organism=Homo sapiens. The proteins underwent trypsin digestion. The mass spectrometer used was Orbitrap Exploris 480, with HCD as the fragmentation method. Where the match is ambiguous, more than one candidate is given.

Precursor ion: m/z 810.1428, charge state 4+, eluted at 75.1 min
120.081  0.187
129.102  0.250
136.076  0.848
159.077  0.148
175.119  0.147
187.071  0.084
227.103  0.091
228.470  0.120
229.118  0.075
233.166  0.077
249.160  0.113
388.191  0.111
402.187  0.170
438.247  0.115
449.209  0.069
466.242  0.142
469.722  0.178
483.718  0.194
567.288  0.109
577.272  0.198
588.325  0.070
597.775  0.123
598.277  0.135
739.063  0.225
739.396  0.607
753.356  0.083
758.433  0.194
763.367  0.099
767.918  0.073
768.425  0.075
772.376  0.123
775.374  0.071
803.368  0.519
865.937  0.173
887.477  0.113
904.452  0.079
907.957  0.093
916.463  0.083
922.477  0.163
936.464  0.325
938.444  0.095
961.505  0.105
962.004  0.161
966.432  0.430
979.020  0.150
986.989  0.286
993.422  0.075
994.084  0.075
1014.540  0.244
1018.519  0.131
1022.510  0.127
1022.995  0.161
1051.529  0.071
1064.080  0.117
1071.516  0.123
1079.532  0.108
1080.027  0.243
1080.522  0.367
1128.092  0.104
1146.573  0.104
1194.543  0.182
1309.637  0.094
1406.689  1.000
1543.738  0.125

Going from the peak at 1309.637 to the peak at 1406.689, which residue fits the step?
The residue mass of proline (P) is 97.053, which matches the gap of 97.052.

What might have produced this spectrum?
  YERQPEYLDATGGTLHPYQMEGLNWLR	0.99

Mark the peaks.
136.076  imm Y
159.077  internal-TG
175.119  y1
187.071  internal-DA
227.103  internal-PE
229.118  internal-LD
402.187  b6^2
449.209  b3
483.718  b7^2
577.272  b4
588.325  y4
597.775  b9^2
598.277  b9^2 iso1
758.433  y6
763.367  y12-H2O^2
772.376  y12^2
775.374  a6
803.368  b6
887.477  y7
907.957  y15^2
936.464  y16^2
938.444  a7
966.432  b7
986.989  y17^2
1018.519  y8
1022.510  y18^2
1071.516  y19-NH3^2
1080.027  y19^2
1080.522  y19^2 iso1
1146.573  y9
1194.543  b9
1309.637  y10
1406.689  y11
1543.738  y12

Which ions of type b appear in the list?
b3, b4, b6, b7 and b9.

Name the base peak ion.
The signal at m/z 1406.689 is annotated y11: the last 11 residues (PYQMEGLNWLR), charge 1+.

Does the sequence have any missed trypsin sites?
Missed after R3; count 1.

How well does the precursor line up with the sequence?
Compared with the calculated m/z (810.1410), the error amounts to +2.2 ppm.